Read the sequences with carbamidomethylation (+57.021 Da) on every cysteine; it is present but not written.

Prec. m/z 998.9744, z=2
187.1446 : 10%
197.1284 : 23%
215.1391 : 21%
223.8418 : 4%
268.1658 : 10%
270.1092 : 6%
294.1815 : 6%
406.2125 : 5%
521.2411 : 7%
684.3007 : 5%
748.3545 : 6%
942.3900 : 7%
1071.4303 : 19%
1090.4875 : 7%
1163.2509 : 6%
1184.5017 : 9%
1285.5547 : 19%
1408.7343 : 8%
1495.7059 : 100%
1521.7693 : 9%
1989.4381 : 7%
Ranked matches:
  LTASEPLTLEEEYDMQK | 0.99
Modified residues: none | Mass error: -0.2 ppm | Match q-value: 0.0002 | Taxon: Trichoplusia ni | Neutral mass: 1995.934 Da | Residues whose order the peaks leave open: L1-T2, A3-E5, P6-L7, M15-K17
Marked peaks: y3 (406.2125), y4 (521.2411), y5 (684.3007), y7 (942.3900), y8 (1071.4303), y9 (1184.5017), y10 (1285.5547), y12 (1495.7059), y12^2+ (748.3545), b2 (215.1391), b2-H2O (197.1284), b3-H2O (268.1658), a2 (187.1446)

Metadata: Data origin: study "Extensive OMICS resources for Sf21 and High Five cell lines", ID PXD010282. The study's record names Spodoptera frugiperda and Trichoplusia ni. Conditions of this sample: strain: High Five; material: cells; extract: tryptic peptides, high pH reversed-phase prefractionated; method: MaxQuant Andromeda peak list, HCD FTMS. Peptides were generated by digestion with trypsin. Processing: isotope clusters collapsed and converted to charge 1; other peaks left as measured.